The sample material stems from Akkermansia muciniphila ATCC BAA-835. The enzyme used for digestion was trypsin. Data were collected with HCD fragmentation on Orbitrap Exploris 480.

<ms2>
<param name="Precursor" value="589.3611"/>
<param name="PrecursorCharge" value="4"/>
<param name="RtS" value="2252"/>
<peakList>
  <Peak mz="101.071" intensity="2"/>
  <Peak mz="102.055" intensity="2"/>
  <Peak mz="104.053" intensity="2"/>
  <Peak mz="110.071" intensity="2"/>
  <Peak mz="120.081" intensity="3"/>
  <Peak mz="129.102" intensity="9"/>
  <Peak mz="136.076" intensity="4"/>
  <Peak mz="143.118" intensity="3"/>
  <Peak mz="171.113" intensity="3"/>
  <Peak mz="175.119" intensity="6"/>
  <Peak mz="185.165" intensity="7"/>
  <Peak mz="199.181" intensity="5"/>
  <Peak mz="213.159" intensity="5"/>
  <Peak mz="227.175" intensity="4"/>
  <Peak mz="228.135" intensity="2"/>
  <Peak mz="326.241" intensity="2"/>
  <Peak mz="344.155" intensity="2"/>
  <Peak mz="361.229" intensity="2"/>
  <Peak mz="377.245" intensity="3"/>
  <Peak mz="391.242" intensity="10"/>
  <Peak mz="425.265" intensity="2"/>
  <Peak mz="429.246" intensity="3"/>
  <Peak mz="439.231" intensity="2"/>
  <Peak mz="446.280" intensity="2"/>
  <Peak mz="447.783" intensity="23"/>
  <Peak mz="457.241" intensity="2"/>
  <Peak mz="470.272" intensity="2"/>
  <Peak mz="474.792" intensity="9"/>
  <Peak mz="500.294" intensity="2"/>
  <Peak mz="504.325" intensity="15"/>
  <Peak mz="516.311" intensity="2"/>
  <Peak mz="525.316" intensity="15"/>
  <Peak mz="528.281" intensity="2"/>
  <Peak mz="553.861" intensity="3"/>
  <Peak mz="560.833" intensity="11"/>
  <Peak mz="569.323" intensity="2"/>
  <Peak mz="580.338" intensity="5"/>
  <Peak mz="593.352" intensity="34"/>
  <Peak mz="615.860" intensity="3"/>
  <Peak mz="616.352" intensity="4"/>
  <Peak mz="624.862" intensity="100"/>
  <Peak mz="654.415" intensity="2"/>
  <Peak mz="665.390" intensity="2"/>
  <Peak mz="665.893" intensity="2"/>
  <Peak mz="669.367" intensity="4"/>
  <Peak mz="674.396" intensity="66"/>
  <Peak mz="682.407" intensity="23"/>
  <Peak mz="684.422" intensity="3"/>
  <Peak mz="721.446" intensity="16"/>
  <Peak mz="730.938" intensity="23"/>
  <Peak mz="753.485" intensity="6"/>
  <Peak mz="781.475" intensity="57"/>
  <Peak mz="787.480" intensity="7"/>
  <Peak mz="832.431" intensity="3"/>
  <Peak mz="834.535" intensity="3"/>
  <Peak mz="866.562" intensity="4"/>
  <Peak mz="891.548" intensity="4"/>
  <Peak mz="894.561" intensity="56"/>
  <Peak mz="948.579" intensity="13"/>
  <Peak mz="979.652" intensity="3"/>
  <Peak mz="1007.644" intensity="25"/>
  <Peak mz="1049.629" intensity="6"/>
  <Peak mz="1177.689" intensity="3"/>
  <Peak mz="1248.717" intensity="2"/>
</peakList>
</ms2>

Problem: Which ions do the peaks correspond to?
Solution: y(1) +R = 175.119 | y(3) +HI = 425.265 | y(5) +PA = 593.352 | y(6) +K = 721.446 | y(6)++ = 361.229 | y(7) +I = 834.535 | y(8) +G = 891.548 | y(8)++ = 446.280 | y(9) +G = 948.579 | y(9)++ = 474.792 | y(10) +T = 1049.629 | y(10)++ = 525.316 | y(11)++ +A = 560.833 | y(12) +G = 1177.689 | y(13) +A = 1248.717 | y(13)++ = 624.862 | y(14)++ +V = 674.396 | y(15)++ +L = 730.938 | y(16)++ +L = 787.480 | b(5) = 569.323 | b(6) +L = 682.407 | b(7) +V = 781.475 | b(7)++ = 391.242 | b(8) +L = 894.561 | b(8)++ = 447.783 | b(9) +L = 1007.644 | b(9)++ = 504.325 | b(10)++ +V = 553.861 | y(10)-H2O++ = 516.311 | y(12)-H2O++ = 580.338 | y(13)-H2O++ = 615.860 | y(13)-NH3++ = 616.352 | a(6) = 654.415 | a(7) = 753.485 | a(8) = 866.562 | a(9) = 979.652 | VA-CO internal = 143.118 | VA internal = 171.113 | LV-CO internal = 185.165 | LL-CO internal = 199.181 | LV internal = 213.159 | LL internal = 227.175 | VAG internal = 228.135 | LVL internal = 326.241 | immonium M = 104.053 | immonium H = 110.071

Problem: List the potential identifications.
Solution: MLRPALVLLVAGATGGIKPAHIR (confidence 0.99)

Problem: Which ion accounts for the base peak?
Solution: The peak at m/z 624.862 comes from y(13)++, that is, the last 13 residues (AGATGGIKPAHIR), charge 2+.

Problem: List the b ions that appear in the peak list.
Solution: b5, b6, b7, b8, b9 and b10.

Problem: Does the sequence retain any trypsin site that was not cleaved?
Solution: There are none.

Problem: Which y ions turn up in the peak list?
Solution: y1, y3, y5, y6, y7, y8, y9, y10, y11, y12, y13, y14, y15 and y16.